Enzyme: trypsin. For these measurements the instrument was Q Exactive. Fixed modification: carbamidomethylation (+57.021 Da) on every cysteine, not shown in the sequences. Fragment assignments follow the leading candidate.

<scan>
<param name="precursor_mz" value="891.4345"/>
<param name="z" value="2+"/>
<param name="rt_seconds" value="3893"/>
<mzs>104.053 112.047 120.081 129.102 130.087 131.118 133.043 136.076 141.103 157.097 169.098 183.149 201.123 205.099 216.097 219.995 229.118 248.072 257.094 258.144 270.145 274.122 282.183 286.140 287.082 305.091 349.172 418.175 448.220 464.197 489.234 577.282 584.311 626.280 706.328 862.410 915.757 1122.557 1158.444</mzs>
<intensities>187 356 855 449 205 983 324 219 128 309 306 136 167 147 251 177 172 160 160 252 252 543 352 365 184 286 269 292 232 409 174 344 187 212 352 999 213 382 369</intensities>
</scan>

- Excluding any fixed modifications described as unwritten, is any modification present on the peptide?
  Negative.

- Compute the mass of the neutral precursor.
  The neutral mass is 1780.854 Da, from (m/z − 1.00728) × 2.

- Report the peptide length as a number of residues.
  The peptide is 16 residues long.

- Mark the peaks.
  349.172 y_3; 464.197 y_4; 577.282 y_5; 706.328 y_6; 862.410 y_8; 1122.557 y_10; 274.122 b_2; 418.175 b_4; 129.102 y_1-H2O; 130.087 y_1-NH3; 258.144 int. SGL; 286.140 int. GVE; 287.082 int. CSG-H2O; 305.091 int. CSG; 120.081 immonium F; 133.043 immonium C(cam)

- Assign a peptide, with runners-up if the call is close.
  1) ICSGLEFLGVEIDSDK (99%)

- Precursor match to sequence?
  From the calculated m/z, 891.4349, an error of -0.5 ppm follows.